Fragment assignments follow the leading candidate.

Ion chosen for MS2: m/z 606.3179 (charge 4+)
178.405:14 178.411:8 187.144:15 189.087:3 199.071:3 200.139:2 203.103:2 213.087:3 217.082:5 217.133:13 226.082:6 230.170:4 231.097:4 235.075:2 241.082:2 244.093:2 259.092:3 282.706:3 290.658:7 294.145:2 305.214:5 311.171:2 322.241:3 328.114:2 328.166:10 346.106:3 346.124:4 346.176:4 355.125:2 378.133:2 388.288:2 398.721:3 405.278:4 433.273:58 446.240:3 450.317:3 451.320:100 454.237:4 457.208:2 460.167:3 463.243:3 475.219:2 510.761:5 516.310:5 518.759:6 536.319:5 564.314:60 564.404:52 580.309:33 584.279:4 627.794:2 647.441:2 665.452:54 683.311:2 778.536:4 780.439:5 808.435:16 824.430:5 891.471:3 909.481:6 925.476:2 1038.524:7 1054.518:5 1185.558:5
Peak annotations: 451.320 is y1+ +K[TMTpro] | 564.404 is y2+ +I | 282.706 is y2++ | 665.452 is y3+ +T | 778.536 is y4+ +I | 433.273 is b1+ +[TMTpro]-Q | 580.309 is b2+ +M[Oxidation] | 824.430 is b4+ +PF | 925.476 is b5+ +T | 1054.518 is b6+ +E | 1185.558 is b7+ +M | 647.441 is y3-H2O+ | 516.310 is b2-CH4SO+ | 405.278 is a1+ | 189.087 is internal SE-CO | 199.071 is internal SE-H2O | 203.103 is internal TE-CO | 213.087 is internal TE-H2O | 217.082 is internal SE | 226.082 is internal EN-H2O | 231.097 is internal TE | 241.082 is internal EE-H2O | 244.093 is internal EN | 259.092 is internal EE | 328.114 is internal SEE-H2O | 328.166 is internal PFT-H2O | 346.124 is internal SEE | 346.176 is internal PFT | 460.167 is internal SEEN | 475.219 is internal PFTE | 305.214 is intact tag
ID: [TMTpro]-QM[Oxidation]PFTEMSEENITIK[TMTpro]
Estimated confidence: 0.55
Close rivals: [TMTpro]-QMPFTEM[Oxidation]SEENITIK[TMTpro] (prob. 0.45)
These differ only in where the modification sits.
Protein's organism: Homo sapiens
Measured neutral mass: 2421.242 Da

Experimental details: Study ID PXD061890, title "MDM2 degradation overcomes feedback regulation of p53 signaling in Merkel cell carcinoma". The sample originates from Homo sapiens. Protein digestion was performed with trypsin. Mass spectrometer Orbitrap Fusion Lumos, fragmentation HCD.